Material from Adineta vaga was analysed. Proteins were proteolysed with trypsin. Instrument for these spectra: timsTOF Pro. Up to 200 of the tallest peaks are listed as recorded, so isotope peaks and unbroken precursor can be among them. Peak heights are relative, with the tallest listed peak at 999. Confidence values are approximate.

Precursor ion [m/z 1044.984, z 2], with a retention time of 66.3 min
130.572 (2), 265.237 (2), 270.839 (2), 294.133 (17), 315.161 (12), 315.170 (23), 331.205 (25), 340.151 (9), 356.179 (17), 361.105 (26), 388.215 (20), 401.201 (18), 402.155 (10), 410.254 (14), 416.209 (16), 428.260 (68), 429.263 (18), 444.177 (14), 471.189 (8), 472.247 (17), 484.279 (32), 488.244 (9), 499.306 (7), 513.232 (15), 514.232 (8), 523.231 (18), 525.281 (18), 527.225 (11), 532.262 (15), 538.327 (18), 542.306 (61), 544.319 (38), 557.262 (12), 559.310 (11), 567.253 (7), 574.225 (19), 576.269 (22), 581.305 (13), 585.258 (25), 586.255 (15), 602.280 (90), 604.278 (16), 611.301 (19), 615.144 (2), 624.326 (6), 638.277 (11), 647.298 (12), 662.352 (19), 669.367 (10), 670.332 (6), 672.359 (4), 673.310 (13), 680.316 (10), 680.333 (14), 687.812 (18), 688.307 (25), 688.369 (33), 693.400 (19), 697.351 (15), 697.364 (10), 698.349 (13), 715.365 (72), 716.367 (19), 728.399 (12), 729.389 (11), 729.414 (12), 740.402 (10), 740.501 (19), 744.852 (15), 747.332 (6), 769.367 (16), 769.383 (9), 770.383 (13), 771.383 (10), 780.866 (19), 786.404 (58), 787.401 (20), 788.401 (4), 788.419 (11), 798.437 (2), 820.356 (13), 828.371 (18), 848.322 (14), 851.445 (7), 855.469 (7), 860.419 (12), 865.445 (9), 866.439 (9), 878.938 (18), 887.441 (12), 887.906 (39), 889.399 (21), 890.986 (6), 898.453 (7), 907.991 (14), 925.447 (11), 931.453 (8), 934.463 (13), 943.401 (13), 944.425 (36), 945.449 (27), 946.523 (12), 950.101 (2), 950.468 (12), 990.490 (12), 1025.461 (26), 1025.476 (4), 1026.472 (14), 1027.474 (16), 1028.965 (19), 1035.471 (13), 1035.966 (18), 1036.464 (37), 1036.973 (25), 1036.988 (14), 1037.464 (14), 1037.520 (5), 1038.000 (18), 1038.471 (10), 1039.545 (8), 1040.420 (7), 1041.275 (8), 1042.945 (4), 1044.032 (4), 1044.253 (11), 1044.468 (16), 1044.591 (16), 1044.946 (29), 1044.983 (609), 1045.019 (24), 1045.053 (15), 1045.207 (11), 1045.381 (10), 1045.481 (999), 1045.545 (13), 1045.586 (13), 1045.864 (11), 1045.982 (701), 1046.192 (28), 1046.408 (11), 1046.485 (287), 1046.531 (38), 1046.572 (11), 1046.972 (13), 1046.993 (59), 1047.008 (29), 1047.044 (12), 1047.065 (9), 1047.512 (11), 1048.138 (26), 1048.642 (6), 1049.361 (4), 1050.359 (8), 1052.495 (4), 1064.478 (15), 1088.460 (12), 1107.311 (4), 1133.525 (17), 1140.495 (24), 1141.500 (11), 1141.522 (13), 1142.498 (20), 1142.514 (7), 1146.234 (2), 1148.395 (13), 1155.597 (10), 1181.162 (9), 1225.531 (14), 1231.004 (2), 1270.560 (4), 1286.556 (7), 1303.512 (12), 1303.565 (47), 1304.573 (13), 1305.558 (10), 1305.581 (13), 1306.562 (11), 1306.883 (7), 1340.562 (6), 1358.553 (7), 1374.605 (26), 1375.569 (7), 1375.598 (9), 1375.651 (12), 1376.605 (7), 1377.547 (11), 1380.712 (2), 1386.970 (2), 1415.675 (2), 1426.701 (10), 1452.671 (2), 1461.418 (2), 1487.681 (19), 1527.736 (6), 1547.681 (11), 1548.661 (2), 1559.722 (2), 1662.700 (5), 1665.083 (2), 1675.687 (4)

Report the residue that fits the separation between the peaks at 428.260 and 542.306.
The residue mass of asparagine (N) is 114.043, which matches the gap of 114.046.

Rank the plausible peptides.
SNITDALAYDC(cam)HWNPVGR (very strong, 99%)

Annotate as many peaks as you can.
315.170 → b3
331.205 → y3
401.201 → internal-ITDA
410.254 → y4-H2O
416.209 → b4
428.260 → y4
429.263 → y4 isotope
513.232 → b5-H2O
514.232 → b5-H2O isotope
525.281 → y5-NH3
542.306 → y5
585.258 → b6-NH3
602.280 → b6
687.812 → y11++
688.307 → y11++ isotope
697.351 → b7-H2O
698.349 → b7-H2O isotope
715.365 → b7
716.367 → b7 isotope
728.399 → y6
769.367 → b8-NH3
786.404 → b8
787.401 → b8 isotope
788.401 → b8 2nd isotope
828.371 → y14-H2O++
865.445 → y7
887.906 → y15++
931.453 → b9-H2O
1025.461 → y8
1026.472 → y8 isotope
1027.474 → y8 2nd isotope
1035.966 → prec-H2O++
1036.464 → prec-NH3++
1036.973 → prec-NH3++ isotope
1044.983 → prec++
1064.478 → b10
1140.495 → y9
1141.500 → y9 isotope
1286.556 → y10-NH3
1303.565 → y10
1304.573 → y10 isotope
1305.581 → y10 2nd isotope
1374.605 → y11
1375.598 → y11 isotope
1376.605 → y11 2nd isotope
1487.681 → y12
1547.681 → b13

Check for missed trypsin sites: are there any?
The peptide contains none.

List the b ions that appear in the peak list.
b3, b4, b6, b7, b8, b10 and b13.

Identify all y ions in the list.
y3, y4, y5, y6, y7, y8, y9, y10, y11, y12 and y15.

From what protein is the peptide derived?
Uncharacterized protein (EDS130_LOCUS8150, A0A813X913, Adineta ricciae), residues 74 to 91; the same sequence is also encoded elsewhere (other genes: 2).